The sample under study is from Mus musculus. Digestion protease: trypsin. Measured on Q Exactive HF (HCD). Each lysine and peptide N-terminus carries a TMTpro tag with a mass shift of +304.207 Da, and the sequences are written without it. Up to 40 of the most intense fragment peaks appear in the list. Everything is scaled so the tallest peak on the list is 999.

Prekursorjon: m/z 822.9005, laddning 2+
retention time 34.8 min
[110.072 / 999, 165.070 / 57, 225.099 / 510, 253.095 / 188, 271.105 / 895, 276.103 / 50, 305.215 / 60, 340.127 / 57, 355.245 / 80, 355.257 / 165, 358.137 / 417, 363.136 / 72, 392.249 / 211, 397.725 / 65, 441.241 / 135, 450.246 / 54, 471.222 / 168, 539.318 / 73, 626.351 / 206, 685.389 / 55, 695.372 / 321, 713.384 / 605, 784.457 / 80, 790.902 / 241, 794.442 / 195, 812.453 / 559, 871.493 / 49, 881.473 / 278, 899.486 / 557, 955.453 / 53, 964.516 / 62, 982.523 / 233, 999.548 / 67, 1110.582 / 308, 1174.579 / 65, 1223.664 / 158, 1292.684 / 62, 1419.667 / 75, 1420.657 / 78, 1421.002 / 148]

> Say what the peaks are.
* 271.11 = y2 +HD
* 358.14 = y3 +S
* 471.22 = y4 +L
* 392.25 = b1 +S
* 539.32 = b2 +F
* 626.35 = b3 +S
* 713.38 = b4 +S
* 812.45 = b5 +V
* 899.49 = b6 +S
* 1174.58 = b8 +M[+15.9949]Q
* 253.10 = y2-H2O
* 340.13 = y3-H2O
* 955.45 = y9-CH4SO
* 695.37 = b4-H2O
* 794.44 = b5-H2O
* 881.47 = b6-H2O
* 982.52 = b7-CH4SO
* 1110.58 = b8-CH4SO
* 1223.66 = b9-CH4SO
* 685.39 = a4
* 784.46 = a5
* 871.49 = a6
* 790.90 = prec-CH4SO(2+)
* 225.10 = SH internal
* 276.10 = M[+15.9949]Q internal
* 363.14 = SM[+15.9949]Q internal
* 110.07 = imm. H
* 305.22 = whole tag

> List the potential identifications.
SFSSVSM[+15.9949]QLSHD [99%]

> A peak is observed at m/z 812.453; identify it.
The ion b5 accounts for m/z 812.453: the first 5 residues (SFSSV), charge 1+.

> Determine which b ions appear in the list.
b1, b2, b3, b4, b5, b6 and b8.

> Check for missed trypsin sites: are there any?
No missed sites.

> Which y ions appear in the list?
y2, y3 and y4.